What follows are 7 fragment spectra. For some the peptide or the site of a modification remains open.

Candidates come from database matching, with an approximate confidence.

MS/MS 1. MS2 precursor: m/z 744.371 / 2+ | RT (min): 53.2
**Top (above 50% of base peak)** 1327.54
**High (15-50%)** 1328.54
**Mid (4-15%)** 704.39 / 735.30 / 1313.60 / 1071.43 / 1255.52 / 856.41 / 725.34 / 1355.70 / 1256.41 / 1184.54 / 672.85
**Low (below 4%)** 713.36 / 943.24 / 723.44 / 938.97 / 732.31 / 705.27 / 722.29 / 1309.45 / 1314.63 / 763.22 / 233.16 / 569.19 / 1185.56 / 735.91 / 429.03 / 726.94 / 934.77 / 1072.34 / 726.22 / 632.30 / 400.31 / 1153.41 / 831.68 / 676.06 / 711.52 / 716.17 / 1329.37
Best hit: [Acetyl]-TC[Methylthio]K[TMTpro]MSQLER
Chance of being right: 0.90
Alternative assignments: none
From protein: Protein S100-A9 (S100A9, P06702)
Peaks accounted for:
672.85: y8 2+
725.34: b3
726.22: b3 M+1
735.30: precursor-H2O 2+
763.22: y6
856.41: b4
1071.43: b6
1072.34: b6 M+1
1184.54: b7
1185.56: b7 M+1
1313.60: b8
1314.63: b8 M+1
1327.54: y8-NH3
1328.54: y8-NH3 M+1

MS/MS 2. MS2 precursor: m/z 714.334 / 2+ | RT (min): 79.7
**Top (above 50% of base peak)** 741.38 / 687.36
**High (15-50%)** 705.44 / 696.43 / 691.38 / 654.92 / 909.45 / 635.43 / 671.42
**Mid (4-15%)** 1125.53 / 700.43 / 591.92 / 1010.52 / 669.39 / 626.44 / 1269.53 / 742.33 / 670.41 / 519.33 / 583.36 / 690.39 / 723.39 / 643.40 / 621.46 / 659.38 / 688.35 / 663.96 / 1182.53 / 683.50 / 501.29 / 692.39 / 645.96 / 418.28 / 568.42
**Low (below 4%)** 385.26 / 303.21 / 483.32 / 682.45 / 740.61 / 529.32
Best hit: unidentified

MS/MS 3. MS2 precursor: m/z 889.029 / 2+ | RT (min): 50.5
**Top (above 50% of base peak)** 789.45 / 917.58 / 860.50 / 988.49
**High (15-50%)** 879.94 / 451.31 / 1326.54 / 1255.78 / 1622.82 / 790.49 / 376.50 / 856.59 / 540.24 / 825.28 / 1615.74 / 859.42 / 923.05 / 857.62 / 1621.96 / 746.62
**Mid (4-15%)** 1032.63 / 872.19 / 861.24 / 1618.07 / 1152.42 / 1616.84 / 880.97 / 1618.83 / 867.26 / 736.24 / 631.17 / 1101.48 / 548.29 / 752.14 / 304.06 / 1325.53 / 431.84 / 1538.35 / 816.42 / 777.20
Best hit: unknown

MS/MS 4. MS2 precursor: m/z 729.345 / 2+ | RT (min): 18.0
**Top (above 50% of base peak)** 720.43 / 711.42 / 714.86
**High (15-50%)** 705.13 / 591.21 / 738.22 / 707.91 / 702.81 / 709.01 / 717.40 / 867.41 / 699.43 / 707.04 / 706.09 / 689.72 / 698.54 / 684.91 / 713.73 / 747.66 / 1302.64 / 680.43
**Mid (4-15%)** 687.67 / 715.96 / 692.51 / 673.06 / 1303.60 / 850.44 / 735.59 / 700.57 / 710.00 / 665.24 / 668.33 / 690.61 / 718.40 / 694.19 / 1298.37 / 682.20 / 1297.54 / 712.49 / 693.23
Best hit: [TMTpro]-SGSSEDSGGASGR
Chance of being right: 0.40
Alternative assignments: none
Peaks accounted for:
591.21: y7
720.43: precursor-H2O 2+
867.41: b6

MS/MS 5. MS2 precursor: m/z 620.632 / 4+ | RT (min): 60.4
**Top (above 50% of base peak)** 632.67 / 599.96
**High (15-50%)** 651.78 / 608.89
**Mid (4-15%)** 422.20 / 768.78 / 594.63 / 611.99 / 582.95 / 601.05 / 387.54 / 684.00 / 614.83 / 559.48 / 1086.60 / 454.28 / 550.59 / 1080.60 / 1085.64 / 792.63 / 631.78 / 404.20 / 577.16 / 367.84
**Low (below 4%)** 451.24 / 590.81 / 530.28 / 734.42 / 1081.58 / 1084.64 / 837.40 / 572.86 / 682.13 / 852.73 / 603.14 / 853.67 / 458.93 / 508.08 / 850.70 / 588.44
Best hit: [TMTpro]-VPQSVTNSVPK[TMTpro]PVSK[TMTpro]
Chance of being right: 0.85
Alternative assignments: none
From protein: Rho GTPase-activating protein 32 (ARHGAP32, A7KAX9)
Peaks accounted for:
404.20: b1
451.24: y1
559.48: b8 2+
599.96: b9-H2O 2+
608.89: b9 2+
632.67: y6 2+
682.13: y7 2+
734.42: y4

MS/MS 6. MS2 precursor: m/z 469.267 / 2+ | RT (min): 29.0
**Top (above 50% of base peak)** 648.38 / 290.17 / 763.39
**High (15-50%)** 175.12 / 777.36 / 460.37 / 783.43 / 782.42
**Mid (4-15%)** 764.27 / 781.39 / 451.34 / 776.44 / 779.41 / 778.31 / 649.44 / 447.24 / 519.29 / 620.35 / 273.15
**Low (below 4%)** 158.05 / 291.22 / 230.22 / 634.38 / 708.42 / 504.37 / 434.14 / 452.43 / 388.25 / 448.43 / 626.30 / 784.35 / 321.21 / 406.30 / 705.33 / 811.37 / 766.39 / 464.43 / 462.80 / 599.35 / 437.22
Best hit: unassigned

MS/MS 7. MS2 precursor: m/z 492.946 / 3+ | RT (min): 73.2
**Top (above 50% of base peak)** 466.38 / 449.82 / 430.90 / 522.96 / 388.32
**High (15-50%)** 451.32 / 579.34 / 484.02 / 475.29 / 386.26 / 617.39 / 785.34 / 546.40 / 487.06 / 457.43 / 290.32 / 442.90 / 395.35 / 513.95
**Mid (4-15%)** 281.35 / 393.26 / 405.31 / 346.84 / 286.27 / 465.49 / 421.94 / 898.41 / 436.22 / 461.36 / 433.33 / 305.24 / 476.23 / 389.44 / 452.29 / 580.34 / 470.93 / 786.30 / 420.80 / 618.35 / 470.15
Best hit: [TMTpro]-SIC[Methylthio]MIQK[TMTpro]
Chance of being right: 0.70
Alternative assignments: none
Peaks accounted for:
290.32: y2 2+
346.84: y3 2+
393.26: b4 2+
433.33: y1-H2O
449.82: b5 2+
451.32: y1
452.29: y1 M+1
513.95: b6 2+
579.34: y2
580.34: y2 M+1
785.34: b4
786.30: b4 M+1
898.41: b5

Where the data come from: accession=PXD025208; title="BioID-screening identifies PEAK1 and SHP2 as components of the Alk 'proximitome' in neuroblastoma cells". This one is from Homo sapiens. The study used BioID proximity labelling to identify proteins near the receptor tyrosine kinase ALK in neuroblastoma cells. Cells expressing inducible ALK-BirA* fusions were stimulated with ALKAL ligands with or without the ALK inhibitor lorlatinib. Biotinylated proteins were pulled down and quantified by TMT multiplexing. Proteins were proteolysed with trypsin. Fragmentation by CID; spectra measured on Orbitrap Fusion Lumos. Expect fragment mass errors of up to 0.5 m/z.